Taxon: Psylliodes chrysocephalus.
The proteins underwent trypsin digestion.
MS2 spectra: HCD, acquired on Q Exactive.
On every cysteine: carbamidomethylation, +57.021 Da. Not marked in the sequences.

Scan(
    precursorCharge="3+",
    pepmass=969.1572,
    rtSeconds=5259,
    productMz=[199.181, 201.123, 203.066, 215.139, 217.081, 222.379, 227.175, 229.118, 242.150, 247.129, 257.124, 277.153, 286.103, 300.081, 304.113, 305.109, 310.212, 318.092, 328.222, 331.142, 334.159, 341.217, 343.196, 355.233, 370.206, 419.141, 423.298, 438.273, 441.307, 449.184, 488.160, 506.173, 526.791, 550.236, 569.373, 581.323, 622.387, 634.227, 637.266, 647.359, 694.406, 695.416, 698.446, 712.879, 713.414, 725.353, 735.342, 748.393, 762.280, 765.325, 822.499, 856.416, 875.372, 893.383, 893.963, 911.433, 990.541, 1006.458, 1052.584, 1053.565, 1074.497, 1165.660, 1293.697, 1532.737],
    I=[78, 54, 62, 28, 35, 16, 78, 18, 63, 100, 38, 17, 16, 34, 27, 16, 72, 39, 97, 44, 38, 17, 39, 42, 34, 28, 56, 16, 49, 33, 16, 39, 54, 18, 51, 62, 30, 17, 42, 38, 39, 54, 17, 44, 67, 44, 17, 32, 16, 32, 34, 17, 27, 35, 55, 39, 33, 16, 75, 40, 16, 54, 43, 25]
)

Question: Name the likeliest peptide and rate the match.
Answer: IITIQGSPNQIQMAQYLLQQSTDSDL [0.99]

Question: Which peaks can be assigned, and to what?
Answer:
247.13	y2
328.22	b3
199.18	a2
227.18	b2
1052.58	b10
310.21	b3-H2O
713.41	b7
242.15	int(IQ)
203.07	int(DS)
423.30	b4-H2O
695.42	b7-H2O
1165.66	b11
569.37	b5
441.31	b4
331.14	int(QMA)
1293.70	b12
355.23	int(LLQ)
637.27	y6
318.09	int(DSD)
343.20	int(TIQ)
334.16	y3
257.12	int(QQ)
217.08	int(TD)
893.38	y8
370.21	int(QIQ)
300.08	int(DSD-H2O)
449.18	y4
765.33	y7
215.14	int(IT)
419.14	int(TDSD)
304.11	int(STD)
875.37	y8-H2O
229.12	y2-H2O
550.24	y5
277.15	int(YL)
1006.46	y9
286.10	int(STD-H2O)